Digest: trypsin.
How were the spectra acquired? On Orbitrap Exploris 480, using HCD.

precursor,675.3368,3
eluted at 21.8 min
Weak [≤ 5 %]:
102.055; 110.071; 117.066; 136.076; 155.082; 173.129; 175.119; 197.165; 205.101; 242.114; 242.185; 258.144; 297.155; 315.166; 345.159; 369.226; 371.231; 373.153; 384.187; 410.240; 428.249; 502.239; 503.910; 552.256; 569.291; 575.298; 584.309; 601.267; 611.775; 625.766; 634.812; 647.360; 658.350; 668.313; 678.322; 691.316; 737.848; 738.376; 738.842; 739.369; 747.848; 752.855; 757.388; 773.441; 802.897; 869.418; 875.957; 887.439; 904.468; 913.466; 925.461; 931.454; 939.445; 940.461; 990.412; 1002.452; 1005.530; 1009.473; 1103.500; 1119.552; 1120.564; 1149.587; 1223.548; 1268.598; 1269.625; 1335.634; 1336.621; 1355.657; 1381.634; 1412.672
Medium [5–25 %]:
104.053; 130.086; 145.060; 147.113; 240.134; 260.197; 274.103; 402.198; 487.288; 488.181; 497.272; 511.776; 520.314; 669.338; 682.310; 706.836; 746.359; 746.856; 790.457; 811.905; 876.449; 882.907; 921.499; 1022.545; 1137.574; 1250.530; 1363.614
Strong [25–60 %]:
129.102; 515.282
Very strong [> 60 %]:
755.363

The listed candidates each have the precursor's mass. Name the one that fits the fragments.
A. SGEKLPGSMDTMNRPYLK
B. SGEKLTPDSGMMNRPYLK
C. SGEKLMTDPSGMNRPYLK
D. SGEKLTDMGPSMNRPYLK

Option: A; peptide: SGEKLPGSMDTMNRPYLK.

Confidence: high
Peak assignments: 102.055: immonium E, 104.053: immonium M, 117.066: a2, 129.102: y1-H2O, 130.086: y1-NH3, 136.076: immonium Y, 145.060: b2, 147.113: y1, 155.082: PG internal, 242.114: PGS internal, 242.185: y2-H2O, 258.144: b5++, 260.197: y2, 274.103: b3, 297.155: GEK-H2O internal, 315.166: GEK internal, 371.231: EKL internal, 373.153: PGSM internal, 384.187: b4-H2O, 402.198: b4, 428.249: GEKL internal, 487.288: a5, 488.181: PGSMD internal, 497.272: b5-H2O, 511.776: y8++, 515.282: b5, 520.314: y4, 552.256: b11++, 569.291: y9++, 634.812: y10++, 669.338: precursor-H2O+++, 678.322: y11++, 706.836: y12++, 738.376: b8-H2O, 739.369: b8-NH3, 746.359: y13-H2O++, 746.856: y13-NH3++, 752.855: b14++, 755.363: y13++, 773.441: y6-NH3, 790.457: y6, 802.897: y14-H2O++, 811.905: y14++, 869.418: b9-H2O, 875.957: y15++, 882.907: b16++, 887.439: b9, 904.468: y7-NH3, 921.499: y7, 939.445: b17++, 1002.452: b10, 1005.530: y8-NH3, 1022.545: y8, 1103.500: b11, 1119.552: y9-H2O, 1137.574: y9, 1268.598: y10, 1355.657: y11, 1412.672: y12